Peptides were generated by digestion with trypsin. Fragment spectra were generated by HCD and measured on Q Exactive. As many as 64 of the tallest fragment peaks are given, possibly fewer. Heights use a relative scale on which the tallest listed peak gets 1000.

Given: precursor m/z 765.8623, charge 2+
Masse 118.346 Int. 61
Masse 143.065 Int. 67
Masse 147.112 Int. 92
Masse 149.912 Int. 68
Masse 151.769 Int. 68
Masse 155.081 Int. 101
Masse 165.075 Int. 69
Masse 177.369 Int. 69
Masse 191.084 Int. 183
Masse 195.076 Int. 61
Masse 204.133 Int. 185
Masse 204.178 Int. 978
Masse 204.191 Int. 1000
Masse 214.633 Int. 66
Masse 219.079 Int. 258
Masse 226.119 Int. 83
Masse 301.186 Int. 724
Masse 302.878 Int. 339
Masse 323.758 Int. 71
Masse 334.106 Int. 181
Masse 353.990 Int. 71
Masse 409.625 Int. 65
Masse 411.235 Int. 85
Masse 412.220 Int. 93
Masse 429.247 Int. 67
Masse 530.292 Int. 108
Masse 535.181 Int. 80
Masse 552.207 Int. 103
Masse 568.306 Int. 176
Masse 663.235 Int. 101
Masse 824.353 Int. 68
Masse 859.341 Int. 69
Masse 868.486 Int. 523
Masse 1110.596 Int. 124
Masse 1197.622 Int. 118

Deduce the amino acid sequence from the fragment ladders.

A precursor at m/z 765.8623 with charge 2+ means a neutral mass of 1529.710 Da.

y series | from C-terminus | start H2O + H+ (19.018):
y1 147.112: +128.094 = K
y2 204.133: +57.021 = G
y3 301.186: +97.053 = P
y4 429.247: +128.061 = Q
y5 530.292: +101.045 = T
y? 868.486: +338.194 = an open gap
y? 1110.596: +242.110 = a gap that may be E + L/I, or N + Q (this step gives no order)
y? 1197.622: +87.026 = S
Subtracting the last y ion from MH+: 333.10 = a gap that may be M(+15.99) + W (this step gives no order)

b-ion ladder, read starting at the N-terminus, from a single proton (1.007):
b2 219.079: +218.072 = a gap that may be A + M(+15.99), or M + S (this step gives no order)
b3 334.106: +115.027 = D
b? 535.181: +201.075 = a gap that may be N + S (this step gives no order)
b? 663.235: +128.054 = Q

Joining the ladders at b 535.181 and y 1110.596: 114.05 = tentatively N, or G + G

Putting the steps together: (218.072 Da)DS(114.05 Da)Q(338.194 Da)TQPGK. This is not a full sequence.

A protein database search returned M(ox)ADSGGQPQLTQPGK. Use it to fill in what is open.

218.072: M(ox)A, 218.073 by calculation
114.05: GG, 114.043 by calculation
338.194: PQL, 338.195 by calculation
Calculated mass 1529.714 Da; observed 1529.710 Da.

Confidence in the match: confident
Ion assignments: 147.11 [y1], 155.08 [b2-64], 191.08 [a2], 204.13 [y2], 219.08 [b2], 226.12 [internal-QP], 301.19 [y3], 334.11 [b3], 411.24 [y4-18], 412.22 [y4-17], 429.25 [y4], 530.29 [y5], 535.18 [b6], 568.31 [internal-PQLTQ], 663.24 [b7], 824.35 [b9-64], 868.49 [y8], 1110.60 [y11], 1197.62 [y12]